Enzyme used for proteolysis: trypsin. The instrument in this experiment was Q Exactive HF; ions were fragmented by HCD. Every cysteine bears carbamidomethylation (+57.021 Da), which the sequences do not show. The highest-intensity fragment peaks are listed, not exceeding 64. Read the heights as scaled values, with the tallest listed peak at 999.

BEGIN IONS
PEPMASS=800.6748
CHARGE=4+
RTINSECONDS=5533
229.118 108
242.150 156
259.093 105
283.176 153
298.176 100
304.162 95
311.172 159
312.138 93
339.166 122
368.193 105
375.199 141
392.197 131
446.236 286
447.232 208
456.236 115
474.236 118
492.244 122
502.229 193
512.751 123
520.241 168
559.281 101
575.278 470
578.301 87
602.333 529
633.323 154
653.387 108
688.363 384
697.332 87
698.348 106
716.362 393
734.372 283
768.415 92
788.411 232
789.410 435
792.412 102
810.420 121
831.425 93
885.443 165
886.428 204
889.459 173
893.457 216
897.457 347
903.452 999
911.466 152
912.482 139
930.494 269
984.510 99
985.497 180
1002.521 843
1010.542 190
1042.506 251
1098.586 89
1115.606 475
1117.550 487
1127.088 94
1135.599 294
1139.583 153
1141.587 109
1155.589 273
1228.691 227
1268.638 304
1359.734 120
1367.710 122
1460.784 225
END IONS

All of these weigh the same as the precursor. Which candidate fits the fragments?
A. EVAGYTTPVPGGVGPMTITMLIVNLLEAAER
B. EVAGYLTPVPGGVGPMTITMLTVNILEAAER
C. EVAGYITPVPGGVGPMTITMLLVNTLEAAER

Answer: C

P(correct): 0.99
Annotated peaks:
304.162,y2
375.199,y3
446.236,y4
575.278,y5
688.363,y6
789.410,y7
903.452,y8
1002.521,y9
1115.606,y10
1228.691,y11
1359.734,y12
1460.784,y13
1135.599,y22 2+
768.415,y30 4+
229.118,b2
520.241,b5
633.323,b6
734.372,b7
831.425,b8
930.494,b9
1141.587,b12
885.443,y8-H2O
886.428,y8-NH3
984.510,y9-H2O
985.497,y9-NH3
1098.586,y10-NH3
1127.088,y22-NH3 2+
339.166,b4-H2O
502.229,b5-H2O
716.362,b7-H2O
912.482,b9-H2O
492.244,a5
298.176,internal-TPV
311.172,internal-VPGG
368.193,internal-PGGVG